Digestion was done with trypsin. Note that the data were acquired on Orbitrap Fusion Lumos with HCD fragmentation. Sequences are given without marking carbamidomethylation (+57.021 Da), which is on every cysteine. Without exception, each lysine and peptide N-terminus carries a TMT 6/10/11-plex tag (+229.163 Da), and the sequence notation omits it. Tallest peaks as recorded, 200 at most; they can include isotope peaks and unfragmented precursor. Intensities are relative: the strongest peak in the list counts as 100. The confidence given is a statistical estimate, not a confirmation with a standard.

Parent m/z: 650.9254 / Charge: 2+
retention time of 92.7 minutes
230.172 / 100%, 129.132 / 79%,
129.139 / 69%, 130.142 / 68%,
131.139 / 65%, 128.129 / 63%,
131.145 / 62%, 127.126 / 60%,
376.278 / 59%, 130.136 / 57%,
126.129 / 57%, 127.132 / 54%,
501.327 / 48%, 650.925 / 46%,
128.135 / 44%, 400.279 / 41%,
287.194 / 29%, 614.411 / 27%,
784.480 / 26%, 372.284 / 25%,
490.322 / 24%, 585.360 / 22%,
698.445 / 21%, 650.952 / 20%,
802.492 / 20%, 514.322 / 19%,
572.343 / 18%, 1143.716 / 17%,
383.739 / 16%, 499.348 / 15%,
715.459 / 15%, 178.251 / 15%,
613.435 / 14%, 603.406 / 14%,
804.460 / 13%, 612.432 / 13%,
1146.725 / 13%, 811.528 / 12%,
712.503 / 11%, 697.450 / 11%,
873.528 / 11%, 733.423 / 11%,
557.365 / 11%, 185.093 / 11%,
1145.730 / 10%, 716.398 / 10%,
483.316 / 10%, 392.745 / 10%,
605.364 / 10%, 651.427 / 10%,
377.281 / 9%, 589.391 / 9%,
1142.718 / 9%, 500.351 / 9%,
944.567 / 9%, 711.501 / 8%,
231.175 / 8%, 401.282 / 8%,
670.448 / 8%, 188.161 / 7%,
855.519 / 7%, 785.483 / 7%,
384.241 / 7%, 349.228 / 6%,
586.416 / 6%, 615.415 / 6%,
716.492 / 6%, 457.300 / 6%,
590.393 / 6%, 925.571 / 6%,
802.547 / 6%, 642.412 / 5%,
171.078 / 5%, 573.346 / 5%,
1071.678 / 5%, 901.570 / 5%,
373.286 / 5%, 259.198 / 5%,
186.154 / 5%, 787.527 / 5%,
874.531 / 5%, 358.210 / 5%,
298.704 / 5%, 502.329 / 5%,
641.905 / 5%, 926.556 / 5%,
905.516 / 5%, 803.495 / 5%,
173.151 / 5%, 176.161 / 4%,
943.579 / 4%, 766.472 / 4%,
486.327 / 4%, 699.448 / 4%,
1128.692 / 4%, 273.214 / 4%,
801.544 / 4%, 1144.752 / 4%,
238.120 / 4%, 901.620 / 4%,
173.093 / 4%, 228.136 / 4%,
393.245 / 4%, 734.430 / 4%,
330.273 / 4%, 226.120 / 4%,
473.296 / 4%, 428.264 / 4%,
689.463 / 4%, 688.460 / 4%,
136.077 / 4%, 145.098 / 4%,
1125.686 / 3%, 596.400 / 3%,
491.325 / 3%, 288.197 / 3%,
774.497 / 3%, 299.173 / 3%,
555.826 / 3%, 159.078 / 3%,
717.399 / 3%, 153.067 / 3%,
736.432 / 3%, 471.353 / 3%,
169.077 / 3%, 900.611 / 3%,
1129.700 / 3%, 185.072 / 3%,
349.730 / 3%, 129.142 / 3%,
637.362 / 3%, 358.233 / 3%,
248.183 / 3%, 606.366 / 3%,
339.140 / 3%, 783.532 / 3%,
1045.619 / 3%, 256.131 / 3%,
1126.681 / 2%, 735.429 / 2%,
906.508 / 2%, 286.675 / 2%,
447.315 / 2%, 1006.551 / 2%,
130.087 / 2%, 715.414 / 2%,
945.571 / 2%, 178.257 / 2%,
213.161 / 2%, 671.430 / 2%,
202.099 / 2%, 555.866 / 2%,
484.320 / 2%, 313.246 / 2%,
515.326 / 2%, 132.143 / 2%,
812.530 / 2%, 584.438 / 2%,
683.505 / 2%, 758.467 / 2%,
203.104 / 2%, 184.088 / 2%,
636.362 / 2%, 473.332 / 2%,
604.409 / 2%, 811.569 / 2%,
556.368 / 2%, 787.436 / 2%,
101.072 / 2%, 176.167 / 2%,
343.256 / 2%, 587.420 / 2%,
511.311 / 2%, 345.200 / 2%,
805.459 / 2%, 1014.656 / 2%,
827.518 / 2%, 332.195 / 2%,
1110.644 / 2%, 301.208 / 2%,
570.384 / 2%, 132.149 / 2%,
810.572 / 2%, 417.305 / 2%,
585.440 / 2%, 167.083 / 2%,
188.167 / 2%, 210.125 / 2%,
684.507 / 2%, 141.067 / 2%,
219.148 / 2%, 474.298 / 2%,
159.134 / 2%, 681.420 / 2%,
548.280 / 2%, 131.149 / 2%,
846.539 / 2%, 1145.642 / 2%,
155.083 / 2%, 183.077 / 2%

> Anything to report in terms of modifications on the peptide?
No reportable modification.

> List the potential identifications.
GLNALLNK
P(correct): 99%

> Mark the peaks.
376.278: y1
490.322: y2
603.406: y3
716.492: y4
787.527: y5
901.570: y6
1014.656: y7
287.194: b1
400.279: b2
514.322: b3
585.360: b4
698.445: b5
811.528: b6
925.571: b7
473.296: y2-17
681.420: b5-17
259.198: a1
372.284: a2
486.327: a3
557.365: a4
670.448: a5
783.532: a6
642.412: precursor-17(2+)
650.925: precursor(2+)
299.173: LNA internal
230.172: tag ion
126.129: reporter ion
127.126: reporter ion
127.132: reporter ion
128.129: reporter ion
128.135: reporter ion
129.132: reporter ion
129.139: reporter ion
129.142: reporter ion
130.136: reporter ion
130.142: reporter ion
131.139: reporter ion
131.145: reporter ion
131.149: reporter ion
132.143: reporter ion+i
132.149: reporter ion+i
231.175: tag ion+i
288.197: b1+i
373.286: a2+i
377.281: y1+i
401.282: b2+i
474.298: y2-17+i
491.325: y2+i
515.326: b3+i
604.409: y3+i
651.427: precursor(2+)+i
699.448: b5+i
812.530: b6+i
Likely co-fragmented peptide: GIVLVVNK (2+, m/z 650.45): b3 499.348, y3 589.391, b4 612.432, y4 688.460, b5 711.501, y5 801.544, b6 810.572, y6 900.611